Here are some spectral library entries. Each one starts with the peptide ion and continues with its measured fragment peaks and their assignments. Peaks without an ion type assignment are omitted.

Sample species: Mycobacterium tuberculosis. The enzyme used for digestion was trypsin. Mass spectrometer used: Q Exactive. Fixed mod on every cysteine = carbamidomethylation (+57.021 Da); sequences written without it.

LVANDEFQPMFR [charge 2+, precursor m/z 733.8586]
120.082(30) F immonium
175.118(43) y1
185.164(100) a2
213.160(54) b2
550.281(66) y4
678.343(20) y5
825.395(32) y6
954.448(19) y7
1183.510(26) y9
P(correct): 99%